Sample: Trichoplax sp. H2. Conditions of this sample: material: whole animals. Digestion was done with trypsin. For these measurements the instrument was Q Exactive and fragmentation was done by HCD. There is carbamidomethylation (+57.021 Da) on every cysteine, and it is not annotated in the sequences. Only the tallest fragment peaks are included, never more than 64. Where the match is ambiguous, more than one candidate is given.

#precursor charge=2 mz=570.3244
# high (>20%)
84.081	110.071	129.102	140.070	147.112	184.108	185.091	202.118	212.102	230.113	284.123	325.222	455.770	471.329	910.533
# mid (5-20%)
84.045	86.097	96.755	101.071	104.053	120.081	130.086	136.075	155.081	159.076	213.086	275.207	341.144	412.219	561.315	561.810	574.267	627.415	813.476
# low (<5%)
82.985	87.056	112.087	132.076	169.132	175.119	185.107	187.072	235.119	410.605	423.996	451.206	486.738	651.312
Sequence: QTPGEGVPVKK
ID confidence: very strong, 99%
Could also be: nothing close
Modifications: none
Molecular formula: C50H86N14O16
Precursor error: -0.3 ppm
Matched intensity: 72%
Source protein: Succinate--CoA ligase [GDP-forming] subunit beta, mitochondrial (TRIADDRAFT_55336, B3RUL6)
Neutral mass: 1138.634 Da
Residues the ladder does not order: Q1-T2, G4-E5, G6-V7, P8-V9
Annotation:
- 84.045: imm E-H2O
- 84.081: imm K-NH3
- 101.071: a1
- 129.102: y1-H2O
- 130.086: y1-NH3
- 147.112: y1
- 155.081: internal-PG
- 159.076: internal-GE-CO
- 187.072: internal-GE
- 202.118: a2
- 212.102: b2-H2O
- 213.086: b2-NH3
- 230.113: b2
- 275.207: y2
- 284.123: internal-PGE
- 325.222: internal-PVK
- 341.144: internal-PGEG
- 455.770: y9 2+
- 471.329: y4
- 561.315: parent-H2O 2+
- 561.810: parent-NH3 2+
- 627.415: y6
- 651.312: b7-H2O
- 813.476: y8
- 910.533: y9